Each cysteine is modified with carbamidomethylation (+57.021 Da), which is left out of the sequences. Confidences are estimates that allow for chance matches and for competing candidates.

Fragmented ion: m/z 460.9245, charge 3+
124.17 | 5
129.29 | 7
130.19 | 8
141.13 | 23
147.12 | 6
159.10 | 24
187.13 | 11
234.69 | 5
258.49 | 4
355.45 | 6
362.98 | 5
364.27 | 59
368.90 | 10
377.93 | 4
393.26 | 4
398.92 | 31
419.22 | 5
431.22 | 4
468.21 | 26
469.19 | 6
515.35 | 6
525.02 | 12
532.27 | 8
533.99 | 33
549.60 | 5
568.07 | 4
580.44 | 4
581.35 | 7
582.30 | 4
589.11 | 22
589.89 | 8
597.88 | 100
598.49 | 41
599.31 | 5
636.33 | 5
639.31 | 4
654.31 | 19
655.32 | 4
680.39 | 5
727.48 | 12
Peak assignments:
- 147.12: y1 +K
- 515.35: y4 +RIV
- 727.48: y6 +PD
- 364.27: y6 2+
- 597.88: y10 2+
- 398.92: y10 3+
- 187.13: b2 +GE
- 654.31: b6
- 130.19: y1-NH3
- 636.33: b6-H2O
- 159.10: a2
- 655.32: b6 13C
Sequence: GEPVRDPDRIVK (confidence 0.99)
Modified residues: none; Calculated mass: 1379.7521 Da; Precursor error: -0.3 ppm; Intensity explained: 51%; Bonds covered: 4 of 11; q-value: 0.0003; From protein: Peptidyl-prolyl cis-trans isomerase (ppiB, A0A1S1P3R2); Residues: 136-147; Taxon: Methylorubrum extorquens; Measured neutral mass: 1379.752 Da; Residues the ladder does not order: G1-E2, P3-D6, P7-D8, R9-V11

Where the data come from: This sample is of Methylorubrum extorquens PA1 origin. Sample conditions: strain: PA1; material: bacterial cells. Protein cleavage by trypsin. Mass spectrometer Orbitrap Fusion, fragmentation HCD. The fragment scans are low resolution (about ±0.5 m/z).